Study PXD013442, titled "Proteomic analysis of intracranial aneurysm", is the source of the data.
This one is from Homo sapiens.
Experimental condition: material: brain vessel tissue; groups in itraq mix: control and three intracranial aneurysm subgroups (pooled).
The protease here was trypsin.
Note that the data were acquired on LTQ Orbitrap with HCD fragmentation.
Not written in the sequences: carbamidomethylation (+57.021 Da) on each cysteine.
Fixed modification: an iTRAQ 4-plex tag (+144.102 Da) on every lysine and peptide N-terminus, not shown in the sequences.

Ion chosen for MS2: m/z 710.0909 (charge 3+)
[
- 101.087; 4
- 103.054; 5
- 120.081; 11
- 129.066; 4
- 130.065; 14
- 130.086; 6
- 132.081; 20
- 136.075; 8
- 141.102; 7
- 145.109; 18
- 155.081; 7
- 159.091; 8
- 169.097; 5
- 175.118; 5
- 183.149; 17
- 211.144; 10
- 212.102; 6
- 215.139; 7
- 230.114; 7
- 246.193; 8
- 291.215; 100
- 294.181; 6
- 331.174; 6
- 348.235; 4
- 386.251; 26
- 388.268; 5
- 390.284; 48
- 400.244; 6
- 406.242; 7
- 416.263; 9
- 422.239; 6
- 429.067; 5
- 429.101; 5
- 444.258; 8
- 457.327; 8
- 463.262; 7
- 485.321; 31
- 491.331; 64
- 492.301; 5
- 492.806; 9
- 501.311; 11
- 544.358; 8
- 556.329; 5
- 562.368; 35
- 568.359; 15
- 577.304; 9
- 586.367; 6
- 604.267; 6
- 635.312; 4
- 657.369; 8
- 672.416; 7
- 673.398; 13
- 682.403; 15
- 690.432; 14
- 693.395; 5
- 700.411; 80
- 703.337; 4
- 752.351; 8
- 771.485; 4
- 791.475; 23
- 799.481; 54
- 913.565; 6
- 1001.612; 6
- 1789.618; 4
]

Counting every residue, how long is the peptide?
It contains 17 residues.

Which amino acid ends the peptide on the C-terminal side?
Lysine (K)

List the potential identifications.
LQVTNVLSQPLTQATVK [99%]

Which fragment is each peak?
[(291.22, "y1"), (700.41, "b5"), (491.33, "y3"), (799.48, "b6"), (390.28, "y2"), (562.37, "y4"), (485.32, "b3"), (386.25, "b2"), (791.48, "y6"), (145.11, "whole tag"), (183.15, "int(PL-CO)"), (682.40, "b5-H2O"), (568.36, "b4-H2O"), (690.43, "y5"), (673.40, "y5-NH3"), (501.31, "y8++"), (211.14, "int(PL)"), (544.36, "y4-H2O"), (457.33, "a3"), (230.11, "int(TQ)"), (672.42, "y5-H2O"), (215.14, "int(LT)"), (1001.61, "y8"), (586.37, "b4"), (212.10, "int(TQ-H2O)"), (556.33, "y9-H2O++"), (492.30, "y8-H2O++"), (771.49, "a6")]

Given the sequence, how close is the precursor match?
Theoretical m/z = 710.0908, thus error = +0.1 ppm.